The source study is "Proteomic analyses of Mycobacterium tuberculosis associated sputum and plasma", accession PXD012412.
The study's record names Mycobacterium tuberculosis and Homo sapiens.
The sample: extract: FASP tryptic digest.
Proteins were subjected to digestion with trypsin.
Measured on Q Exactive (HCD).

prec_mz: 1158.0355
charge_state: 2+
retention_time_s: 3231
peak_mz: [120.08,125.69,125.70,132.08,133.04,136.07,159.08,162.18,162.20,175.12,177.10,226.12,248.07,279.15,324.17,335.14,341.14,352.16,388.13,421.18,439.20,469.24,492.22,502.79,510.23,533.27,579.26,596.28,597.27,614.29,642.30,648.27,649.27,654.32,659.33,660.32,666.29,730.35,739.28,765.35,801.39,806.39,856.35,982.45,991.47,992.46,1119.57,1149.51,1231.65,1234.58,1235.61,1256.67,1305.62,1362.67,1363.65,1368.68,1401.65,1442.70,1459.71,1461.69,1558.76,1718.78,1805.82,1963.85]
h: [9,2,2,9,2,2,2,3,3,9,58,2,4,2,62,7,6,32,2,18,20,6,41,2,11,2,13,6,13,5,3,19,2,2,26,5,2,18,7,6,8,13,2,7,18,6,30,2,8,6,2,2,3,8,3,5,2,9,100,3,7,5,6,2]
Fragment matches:
120.08: imm. F
133.04: imm. C(cam)
159.08: internal SA
175.12: y1+
177.10: a1+
226.12: internal PGA
248.07: internal SC[+57.0215]
324.17: a2+
335.14: y2+
341.14: internal PGAD
352.16: b2+
421.18: b3-H2O+
439.20: b3+
469.24: internal PGADK
492.22: b4-H2O+
510.23: b4+
579.26: b5-H2O+
597.27: b5+
642.30: y5-NH3+
659.33: y5+
730.35: y13++
739.28: b6-H2O+
806.39: y6+
856.35: b7+
982.45: y18++
991.47: y8+
1119.57: y9+
1149.51: precursor-NH3++
1234.58: y10+
1305.62: y11+
1362.67: y12+
1442.70: y13-NH3+
1459.71: y13+
1558.76: y14+
1718.78: y15+
1805.82: y16+
Plausible peptides:
1) [+57.0215]-FFSASC[+57.0215]VPGADKGQFPNLC[+57.0215]R: medium
Precursor neutral mass: 2314.056 Da